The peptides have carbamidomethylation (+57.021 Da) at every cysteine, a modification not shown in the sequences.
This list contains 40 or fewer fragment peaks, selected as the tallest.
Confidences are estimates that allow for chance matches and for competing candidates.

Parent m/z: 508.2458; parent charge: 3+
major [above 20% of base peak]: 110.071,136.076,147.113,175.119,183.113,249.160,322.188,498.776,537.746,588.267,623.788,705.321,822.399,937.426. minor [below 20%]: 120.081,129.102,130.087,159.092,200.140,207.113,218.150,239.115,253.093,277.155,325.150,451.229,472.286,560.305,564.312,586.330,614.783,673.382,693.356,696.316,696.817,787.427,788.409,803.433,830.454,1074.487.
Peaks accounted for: 175.119 -> y1 +R, 322.188 -> y2 +F, 451.229 -> y3 +E, 564.312 -> y4 +I, 693.356 -> y5 +E, 822.399 -> y6 +E, 937.426 -> y7 +D, 1074.487 -> y8 +H, 537.746 -> y8 2+, 588.267 -> y9 2+ +T, 623.788 -> y10 2+ +A, 705.321 -> y11 2+ +Y, 277.155 -> b2 +LY, 614.783 -> y10-H2O 2+, 696.316 -> y11-H2O 2+, 249.160 -> a2, 239.115 -> int(TH), 253.093 -> int(HD), 110.071 -> immonium H, 120.081 -> immonium F, 136.076 -> immonium Y, 696.817 -> y11-H2O 2+ M+1
Candidates:
- LYATHDEEIEFR, probability 0.99
Mods: none
Formula: C68H99N17O23
Cleavages seen: 11 of 11
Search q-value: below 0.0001
Observed mass: 1521.716 Da

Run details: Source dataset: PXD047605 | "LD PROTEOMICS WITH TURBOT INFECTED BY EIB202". Species: Scophthalmus maximus. Recorded for this sample: material: liver lipid droplets; time: 48 hours post-injection; treatment: PBS injection (control). The enzyme used for digestion was trypsin. MS instrument: Q Exactive HF | fragmentation: HCD.